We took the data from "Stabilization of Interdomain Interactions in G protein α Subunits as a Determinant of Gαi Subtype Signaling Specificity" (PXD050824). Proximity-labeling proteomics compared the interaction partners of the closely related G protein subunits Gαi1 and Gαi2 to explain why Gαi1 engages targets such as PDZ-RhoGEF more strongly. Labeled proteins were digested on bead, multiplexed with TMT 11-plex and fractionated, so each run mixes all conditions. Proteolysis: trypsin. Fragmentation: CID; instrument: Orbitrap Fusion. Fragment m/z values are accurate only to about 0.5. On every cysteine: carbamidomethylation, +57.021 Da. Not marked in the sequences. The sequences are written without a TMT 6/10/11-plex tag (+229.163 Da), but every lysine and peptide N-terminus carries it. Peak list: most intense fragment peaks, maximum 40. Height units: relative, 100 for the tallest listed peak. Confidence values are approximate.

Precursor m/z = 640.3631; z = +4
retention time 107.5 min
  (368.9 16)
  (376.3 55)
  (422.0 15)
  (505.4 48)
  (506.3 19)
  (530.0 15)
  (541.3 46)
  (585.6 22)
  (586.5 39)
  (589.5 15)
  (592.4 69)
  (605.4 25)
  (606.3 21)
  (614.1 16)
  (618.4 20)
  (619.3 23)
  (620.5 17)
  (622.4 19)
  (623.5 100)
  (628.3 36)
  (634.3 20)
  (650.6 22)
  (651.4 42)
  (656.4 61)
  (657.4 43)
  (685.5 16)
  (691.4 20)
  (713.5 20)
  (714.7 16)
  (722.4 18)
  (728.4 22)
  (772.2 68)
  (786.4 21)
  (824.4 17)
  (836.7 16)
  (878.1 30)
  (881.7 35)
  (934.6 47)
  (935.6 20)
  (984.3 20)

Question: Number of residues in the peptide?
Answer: Length: 16 residues.

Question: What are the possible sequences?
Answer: DINKLEEQNPDIVSEK, 0.99

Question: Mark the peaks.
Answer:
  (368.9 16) [none]
  (376.3 55) [y1]
  (422.0 15) [none]
  (505.4 48) [y2]
  (506.3 19) [y2 isotope]
  (530.0 15) [none]
  (541.3 46) [none]
  (585.6 22) [none]
  (586.5 39) [b6++]
  (589.5 15) [none]
  (592.4 69) [y3]
  (605.4 25) [none]
  (606.3 21) [none]
  (614.1 16) [none]
  (618.4 20) [none]
  (619.3 23) [none]
  (620.5 17) [none]
  (622.4 19) [none]
  (623.5 100) [none]
  (628.3 36) [none]
  (634.3 20) [none]
  (650.6 22) [none]
  (651.4 42) [none]
  (656.4 61) [none]
  (657.4 43) [none]
  (685.5 16) [none]
  (691.4 20) [y4]
  (713.5 20) [none]
  (714.7 16) [none]
  (722.4 18) [none]
  (728.4 22) [none]
  (772.2 68) [b9++]
  (786.4 21) [none]
  (824.4 17) [none]
  (836.7 16) [none]
  (878.1 30) [b11++]
  (881.7 35) [none]
  (934.6 47) [b12++]
  (935.6 20) [none]
  (984.3 20) [b13++]

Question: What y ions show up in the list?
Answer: y1, y2, y3 and y4.

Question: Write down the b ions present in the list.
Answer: b6, b9, b11, b12 and b13.

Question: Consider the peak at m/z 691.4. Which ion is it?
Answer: The identity of the m/z 691.4 peak is y4: the last 4 residues (VSEK), charge 1+.